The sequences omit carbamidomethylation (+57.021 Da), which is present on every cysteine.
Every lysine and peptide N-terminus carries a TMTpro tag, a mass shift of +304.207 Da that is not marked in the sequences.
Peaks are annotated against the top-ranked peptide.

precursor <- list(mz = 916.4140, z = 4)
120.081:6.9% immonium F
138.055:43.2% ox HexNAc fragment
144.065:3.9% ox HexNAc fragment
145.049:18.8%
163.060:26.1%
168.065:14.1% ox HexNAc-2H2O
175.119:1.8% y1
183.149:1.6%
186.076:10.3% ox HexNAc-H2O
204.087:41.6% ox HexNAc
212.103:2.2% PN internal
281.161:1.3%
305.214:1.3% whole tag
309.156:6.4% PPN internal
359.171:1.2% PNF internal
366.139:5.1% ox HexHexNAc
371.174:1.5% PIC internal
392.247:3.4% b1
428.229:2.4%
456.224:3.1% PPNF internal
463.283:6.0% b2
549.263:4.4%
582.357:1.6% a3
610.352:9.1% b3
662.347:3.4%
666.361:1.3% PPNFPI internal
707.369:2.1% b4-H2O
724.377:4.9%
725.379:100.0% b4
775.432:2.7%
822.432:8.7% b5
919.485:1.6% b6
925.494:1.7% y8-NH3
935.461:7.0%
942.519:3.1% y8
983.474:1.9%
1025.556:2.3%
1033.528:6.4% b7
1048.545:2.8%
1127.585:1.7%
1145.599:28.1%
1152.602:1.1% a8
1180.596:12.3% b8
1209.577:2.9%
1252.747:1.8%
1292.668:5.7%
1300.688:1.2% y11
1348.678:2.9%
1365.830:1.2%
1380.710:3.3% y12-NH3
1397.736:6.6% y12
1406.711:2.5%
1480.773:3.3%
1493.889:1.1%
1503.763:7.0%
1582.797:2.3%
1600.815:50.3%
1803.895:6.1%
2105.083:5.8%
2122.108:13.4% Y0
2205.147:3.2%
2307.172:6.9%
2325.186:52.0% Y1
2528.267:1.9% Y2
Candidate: SAFDPPNFPICLLGN[+1540.5285]R (highly likely, 90%)
Modifications: an N-glycan of composition HexNAc2Hex7 on N15
Chemical formula: C148[13C]7H245N25[15N]2O71S
Monoisotopic mass: 3661.6287 Da
Error: -0.5 ppm
Source protein: Solute carrier family 12 member 5 (Slc12a5, Q63633)
Protein positions: 300-315
Residues the ladder does not order: P9-N15

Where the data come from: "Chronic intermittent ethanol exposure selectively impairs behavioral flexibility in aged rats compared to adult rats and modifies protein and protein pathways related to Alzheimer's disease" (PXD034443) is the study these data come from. The origin of the sample is Rattus norvegicus. Sample details: material: hippocampus; time: aged (70 weeks old at start); tmt mix: ethanol gavage and water gavage rats; fraction: 10. Enzymatic digestion was performed using trypsin. Instrument of acquisition: Q Exactive HF.